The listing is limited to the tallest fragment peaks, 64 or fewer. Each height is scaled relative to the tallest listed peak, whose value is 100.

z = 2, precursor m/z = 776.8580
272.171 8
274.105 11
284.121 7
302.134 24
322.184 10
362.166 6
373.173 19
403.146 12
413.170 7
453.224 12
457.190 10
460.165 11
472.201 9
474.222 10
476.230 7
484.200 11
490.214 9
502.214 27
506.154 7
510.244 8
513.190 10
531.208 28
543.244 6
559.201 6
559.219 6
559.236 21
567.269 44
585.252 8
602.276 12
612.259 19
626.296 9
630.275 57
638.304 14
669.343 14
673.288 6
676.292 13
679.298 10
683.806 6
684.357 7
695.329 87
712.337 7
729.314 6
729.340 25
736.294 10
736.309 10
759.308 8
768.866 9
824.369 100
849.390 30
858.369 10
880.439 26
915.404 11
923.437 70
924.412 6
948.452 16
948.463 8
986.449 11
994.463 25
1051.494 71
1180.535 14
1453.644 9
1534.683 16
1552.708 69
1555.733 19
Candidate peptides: {"VSDAEGAVEGAGGMFR": "99%"}
Mods: none | Chemical formula: C64H101N19O24S | Calculated mass: 1551.6988 Da | Error: +1.7 ppm | Cleavages seen: 14 of 15 | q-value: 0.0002 | From protein: D-alanyl-D-alanine serine-type carboxypeptidase CrbA (crbA, A0A0H3C8K5) | Location: 406-421 | Precursor neutral mass: 1551.701 Da | Peptide ends: one end was not made by the enzyme | Residues whose order the peaks leave open: F15-R16
Interpreted peaks: {"274.11": "internal SDA", "284.12": "b3-H2O", "302.13": "b3", "322.18": "y2", "373.17": "b4", "403.15": "internal SDAE", "453.22": "y3", "474.22": "a5", "484.20": "b5-H2O", "502.21": "b5", "510.24": "y4", "559.24": "b6", "567.27": "y5", "602.28": "a7", "612.26": "b7-H2O", "626.30": "y13^2", "630.28": "b7", "638.30": "y6", "683.81": "y14^2", "695.33": "y7", "729.34": "b8", "824.37": "y8", "858.37": "b9", "915.40": "b10", "923.44": "y9", "986.45": "b11", "994.46": "y10", "1051.49": "y11", "1180.54": "y12", "1453.64": "y15", "1552.71": "p"}

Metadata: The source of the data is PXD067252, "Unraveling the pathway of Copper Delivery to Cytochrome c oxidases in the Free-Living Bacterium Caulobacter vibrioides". The sample comes from Caulobacter vibrioides NA1000. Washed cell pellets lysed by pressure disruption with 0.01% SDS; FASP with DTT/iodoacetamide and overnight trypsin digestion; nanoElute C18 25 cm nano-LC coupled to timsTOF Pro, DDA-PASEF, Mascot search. Recorded for this sample: strain: NA1000; material: whole cells. Proteins were digested with trypsin. The data come from timsTOF Pro.